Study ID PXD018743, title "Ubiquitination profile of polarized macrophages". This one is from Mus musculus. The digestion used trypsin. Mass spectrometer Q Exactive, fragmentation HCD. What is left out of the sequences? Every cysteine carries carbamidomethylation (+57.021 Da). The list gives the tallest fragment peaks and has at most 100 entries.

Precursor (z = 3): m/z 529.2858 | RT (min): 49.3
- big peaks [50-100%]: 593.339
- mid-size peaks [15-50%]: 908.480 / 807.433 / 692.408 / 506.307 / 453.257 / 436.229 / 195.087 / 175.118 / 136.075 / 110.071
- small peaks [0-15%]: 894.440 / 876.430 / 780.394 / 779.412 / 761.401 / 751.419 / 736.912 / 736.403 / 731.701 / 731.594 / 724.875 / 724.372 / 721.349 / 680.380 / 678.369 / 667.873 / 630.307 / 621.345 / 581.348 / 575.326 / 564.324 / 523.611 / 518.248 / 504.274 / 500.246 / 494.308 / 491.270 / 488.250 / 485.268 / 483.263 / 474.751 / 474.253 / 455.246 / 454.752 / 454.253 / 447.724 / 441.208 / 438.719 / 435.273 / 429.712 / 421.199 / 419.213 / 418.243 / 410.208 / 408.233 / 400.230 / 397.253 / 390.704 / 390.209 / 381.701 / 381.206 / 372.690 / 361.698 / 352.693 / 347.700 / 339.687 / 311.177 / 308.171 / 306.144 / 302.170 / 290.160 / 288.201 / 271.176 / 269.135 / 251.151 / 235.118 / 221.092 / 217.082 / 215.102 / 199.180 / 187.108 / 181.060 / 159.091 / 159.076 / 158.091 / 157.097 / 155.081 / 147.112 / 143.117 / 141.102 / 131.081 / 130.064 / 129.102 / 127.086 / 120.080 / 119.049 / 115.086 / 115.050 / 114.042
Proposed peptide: HGLQK(gg)TDVSAFLR (99%)
Modified residues: a diglycine remnant of ubiquitin on K5
Error: -1.1 ppm
Share of listed intensity explained: 62%
Backbone bonds with an ion: 11 of 12
Measured neutral mass: 1584.836 Da
Residues the ladder does not order: H1-G2
Matched peaks:
* 593.339 = y5
* 692.408 = y6
* 807.433 = y7
* 436.229 = b4
* 110.071 = imm. H
* 506.307 = y4
* 908.480 = y8
* 195.087 = b2
* 175.118 = y1
* 120.080 = imm. F
* 435.273 = y3
* 894.440 = b7
* 447.724 = b7^2+
* 187.108 = int(VS)
* 308.171 = b3
* 438.719 = b7-18^2+
* 339.687 = b5^2+
* 271.176 = y2-17
* 290.160 = b3-18
* 390.209 = b6^2+
* 288.201 = y2
* 131.081 = int(SA-28)
* 217.082 = int(TD)
* 381.206 = b6-18^2+
* 779.412 = b6
* 678.369 = b5
* 408.233 = a4
* 418.243 = y3-17
* 876.430 = b7-18
* 488.250 = b8-18^2+
* 523.611 = prec-17^3+
* 751.419 = a6
* 381.701 = b6-17^2+
* 159.076 = int(SA)
* 761.401 = b6-18
* 158.091 = y1-17
* 575.326 = y5-18
* 306.144 = int(SAF)
* 215.102 = int(DV)